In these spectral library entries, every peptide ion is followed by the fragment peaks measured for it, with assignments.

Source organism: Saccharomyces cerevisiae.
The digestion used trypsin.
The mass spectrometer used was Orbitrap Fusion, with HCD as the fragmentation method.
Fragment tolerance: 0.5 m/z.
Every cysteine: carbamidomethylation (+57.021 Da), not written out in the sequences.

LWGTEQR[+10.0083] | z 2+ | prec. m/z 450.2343
120.09 38
129.08 15
130.11 11
131.98 7
136.09 28
137.03 21
141.02 45
143.05 26
147.07 8
155.00 18
156.98 8
159.06 35 immonium W
170.00 7
171.10 19
172.13 8
173.06 11
175.02 15
185.06 16 y1
187.11 20
201.11 7
202.08 5
215.12 6
217.06 10
226.07 7
226.99 8
234.16 6
235.07 81
236.07 14
237.21 7
242.08 6
252.15 8
258.10 8
262.06 7
263.07 14
264.02 7
265.03 8
266.11 8
268.15 5
272.13 24 a2 or y4²⁺
273.13 8
276.56 8
277.82 7
280.04 8
283.12 6
285.14 7
286.09 7
300.13 16 b2
304.17 6
309.85 7
313.16 12 y2
314.11 7
327.05 7
332.12 8
343.95 6
344.96 9
346.11 15
359.11 6
361.26 7
362.25 8
363.13 16
363.96 15
371.88 23
381.13 6
383.27 11
385.32 9
393.84 10 y6²⁺
405.06 8
414.42 6
415.21 7
417.20 5
418.97 6
423.20 8
427.27 7
428.90 6
433.11 6
440.91 9
441.93 9
462.30 16
542.41 6
543.28 6 y4
549.23 19
550.12 6
559.28 13
582.16 10
583.17 5
599.45 10
600.26 100 y5
601.23 26 y5 isotope
618.29 6
624.42 8
636.31 58
637.23 24
712.27 10
729.42 15
730.38 6
785.35 8
786.35 28 y6
787.32 16 y6 isotope
800.39 6
801.46 7
Estimated probability: 0.99